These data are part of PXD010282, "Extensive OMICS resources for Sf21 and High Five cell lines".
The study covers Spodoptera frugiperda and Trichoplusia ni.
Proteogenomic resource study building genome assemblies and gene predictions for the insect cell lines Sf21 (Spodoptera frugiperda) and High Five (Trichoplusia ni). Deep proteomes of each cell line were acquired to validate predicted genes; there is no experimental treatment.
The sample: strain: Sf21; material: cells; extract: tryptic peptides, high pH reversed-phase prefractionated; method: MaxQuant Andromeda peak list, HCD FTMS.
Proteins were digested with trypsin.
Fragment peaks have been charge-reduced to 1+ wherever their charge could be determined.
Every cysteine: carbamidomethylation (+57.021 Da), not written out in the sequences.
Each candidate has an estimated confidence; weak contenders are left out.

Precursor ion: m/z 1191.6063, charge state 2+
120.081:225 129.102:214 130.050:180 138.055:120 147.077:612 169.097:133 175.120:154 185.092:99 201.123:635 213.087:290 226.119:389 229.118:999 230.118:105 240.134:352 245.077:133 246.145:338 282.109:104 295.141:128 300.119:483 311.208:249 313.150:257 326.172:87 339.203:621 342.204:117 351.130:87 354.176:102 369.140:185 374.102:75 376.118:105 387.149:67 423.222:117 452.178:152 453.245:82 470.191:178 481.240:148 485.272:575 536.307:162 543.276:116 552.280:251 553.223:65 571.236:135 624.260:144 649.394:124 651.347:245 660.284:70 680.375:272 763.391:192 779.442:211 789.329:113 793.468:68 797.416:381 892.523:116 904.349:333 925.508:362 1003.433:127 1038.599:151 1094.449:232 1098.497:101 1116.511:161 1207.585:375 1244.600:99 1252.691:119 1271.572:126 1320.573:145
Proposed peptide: DLLPDSSTTAEDVLKPTNPAAVQ
Confidence: 90%
Also possible: none found
Theoretical neutral mass: 2381.1962 Da; Precursor mass error: +0.8 ppm; Share of listed intensity explained: 51%; Cleavages seen: 9 of 22; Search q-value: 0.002; Observed mass: 2381.198 Da; Peptide ends: one end was not made by the enzyme; Order taken from the database: D1-L2, P4-E11, D12-V13, P16-N18, P19-A21
Peak annotations: 130.050 -> y1-NH3; 147.077 -> y1; 201.123 -> a2; 229.118 -> b2; 240.134 -> int. PAA; 246.145 -> y2; 282.109 -> int. PDS-H2O; 295.141 -> int. PTN-H2O; 300.119 -> int. PDS; 313.150 -> int. PTN; 326.172 -> int. LPD; 339.203 -> int. PAAV; 342.204 -> b3; 354.176 -> int. NPAA; 387.149 -> int. PDSS; 481.240 -> int. PTNPA; 485.272 -> y5; 552.280 -> int. PTNPAA; 797.416 -> y8; 925.508 -> y9; 1038.599 -> y10; 1252.691 -> y12